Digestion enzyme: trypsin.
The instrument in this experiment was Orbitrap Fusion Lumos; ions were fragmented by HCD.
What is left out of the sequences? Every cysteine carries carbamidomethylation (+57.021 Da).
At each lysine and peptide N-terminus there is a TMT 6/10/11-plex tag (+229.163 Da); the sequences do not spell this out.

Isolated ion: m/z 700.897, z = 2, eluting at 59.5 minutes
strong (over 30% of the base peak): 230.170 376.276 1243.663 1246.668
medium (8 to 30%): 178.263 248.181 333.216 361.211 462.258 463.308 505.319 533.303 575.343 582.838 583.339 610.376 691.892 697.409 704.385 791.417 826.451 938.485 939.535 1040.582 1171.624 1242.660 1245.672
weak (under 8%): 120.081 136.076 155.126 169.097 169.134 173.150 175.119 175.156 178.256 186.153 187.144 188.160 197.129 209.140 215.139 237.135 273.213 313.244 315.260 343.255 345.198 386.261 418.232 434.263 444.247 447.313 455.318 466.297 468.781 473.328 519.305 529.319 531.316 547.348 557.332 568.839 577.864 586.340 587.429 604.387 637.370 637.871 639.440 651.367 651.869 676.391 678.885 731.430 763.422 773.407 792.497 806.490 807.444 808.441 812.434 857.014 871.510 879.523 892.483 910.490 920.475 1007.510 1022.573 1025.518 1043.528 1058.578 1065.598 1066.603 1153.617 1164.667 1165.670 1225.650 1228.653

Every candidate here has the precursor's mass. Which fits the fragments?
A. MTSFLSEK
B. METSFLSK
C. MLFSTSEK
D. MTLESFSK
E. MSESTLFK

Answer: D (MTLESFSK).

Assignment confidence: 99%
Ions assigned: 376.276 y1 | 463.308 y2 | 610.376 y3 | 697.409 y4 | 826.451 y5 | 939.535 y6 | 1040.582 y7 | 361.211 b1 | 462.258 b2 | 575.343 b3 | 704.385 b4 | 791.417 b5 | 938.485 b6 | 1025.518 b7 | 808.441 y5-H2O | 1022.573 y7-H2O | 444.247 b2-H2O | 557.332 b3-H2O | 773.407 b5-H2O | 920.475 b6-H2O | 1007.510 b7-H2O | 333.216 a1 | 434.263 a2 | 547.348 a3 | 676.391 a4 | 763.422 a5 | 910.490 a6 | 691.892 parent-H2O^2 | 120.081 Imm-F | 230.170 intact tag